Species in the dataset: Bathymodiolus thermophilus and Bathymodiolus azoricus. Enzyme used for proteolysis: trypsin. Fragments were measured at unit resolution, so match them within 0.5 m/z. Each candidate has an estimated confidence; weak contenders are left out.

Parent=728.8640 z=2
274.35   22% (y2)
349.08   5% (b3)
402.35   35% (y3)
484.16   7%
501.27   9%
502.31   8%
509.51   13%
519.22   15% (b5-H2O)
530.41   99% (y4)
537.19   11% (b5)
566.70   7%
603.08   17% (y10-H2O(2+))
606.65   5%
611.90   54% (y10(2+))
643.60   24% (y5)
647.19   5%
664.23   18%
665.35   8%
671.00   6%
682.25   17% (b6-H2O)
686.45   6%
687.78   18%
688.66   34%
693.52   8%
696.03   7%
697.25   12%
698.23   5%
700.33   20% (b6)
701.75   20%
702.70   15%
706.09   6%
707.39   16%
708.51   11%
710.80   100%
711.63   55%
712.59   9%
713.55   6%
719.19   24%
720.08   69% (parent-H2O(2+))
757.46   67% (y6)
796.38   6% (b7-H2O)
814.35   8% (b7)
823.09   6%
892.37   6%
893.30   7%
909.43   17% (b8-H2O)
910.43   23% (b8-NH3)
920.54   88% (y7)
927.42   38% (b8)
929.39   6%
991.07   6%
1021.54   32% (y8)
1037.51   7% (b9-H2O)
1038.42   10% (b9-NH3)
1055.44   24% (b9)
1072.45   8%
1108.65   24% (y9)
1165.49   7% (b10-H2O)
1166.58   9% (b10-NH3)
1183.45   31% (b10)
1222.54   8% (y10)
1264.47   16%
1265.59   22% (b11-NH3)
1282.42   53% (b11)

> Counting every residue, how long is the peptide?
It contains 12 residues.

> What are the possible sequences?
SFNSTYNIQQVR (prob. 99%)

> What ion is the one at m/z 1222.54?
m/z 1222.54, ion y10, the last 10 residues (NSTYNIQQVR), charge 1+.